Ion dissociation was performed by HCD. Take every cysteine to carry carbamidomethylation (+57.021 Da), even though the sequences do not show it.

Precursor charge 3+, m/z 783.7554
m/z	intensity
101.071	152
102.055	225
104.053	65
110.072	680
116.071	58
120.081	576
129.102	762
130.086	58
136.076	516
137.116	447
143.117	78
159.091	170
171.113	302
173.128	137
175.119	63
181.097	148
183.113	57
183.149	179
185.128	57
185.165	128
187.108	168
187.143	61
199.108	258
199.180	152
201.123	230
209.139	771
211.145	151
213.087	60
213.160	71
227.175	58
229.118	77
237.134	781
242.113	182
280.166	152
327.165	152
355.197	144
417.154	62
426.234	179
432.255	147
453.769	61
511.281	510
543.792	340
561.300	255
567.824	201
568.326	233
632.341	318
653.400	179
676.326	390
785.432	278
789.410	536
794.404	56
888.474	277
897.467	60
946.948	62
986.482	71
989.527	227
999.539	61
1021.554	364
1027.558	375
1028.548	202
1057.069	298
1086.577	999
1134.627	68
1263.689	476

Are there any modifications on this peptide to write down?
None.

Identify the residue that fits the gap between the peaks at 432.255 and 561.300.
That is a gap of 129.045, so it matches glutamate (E) (residue mass 129.043).

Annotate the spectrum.
432.255	y4
561.300	y5 +E
676.326	y6 +D
789.410	y7 +I
888.474	y8 +V
989.527	y9 +T
1086.577	y10 +P
543.792	y10++
1057.069	y19++
237.134	b2 +HV
453.769	b8++
1021.554	b9 +D
511.281	b9++
567.824	b10++ +L
1263.689	b11 +E
632.341	b11++
999.539	y18-H2O++
209.139	a2
143.117	AV-CO internal
171.113	AV internal
173.128	TV-CO internal
181.097	PT-H2O internal
183.113	TV-H2O internal
185.165	VI-CO internal
199.108	PT internal
201.123	TV internal
213.160	VI internal
229.118	DL internal
102.055	imm E
110.072	imm H
120.081	imm F
568.326	b10++ isotope

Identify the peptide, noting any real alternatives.
HVPRAVFVDLEPTVIDEVRTG
ID confidence: 99%
Other candidates: none

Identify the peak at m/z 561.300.
The ion observed at m/z 561.300 is y5. It represents the last 5 residues (EVRTG), charge 1+.

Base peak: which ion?
Peak m/z 1086.577 -> y10: the last 10 residues (PTVIDEVRTG), charge 1+.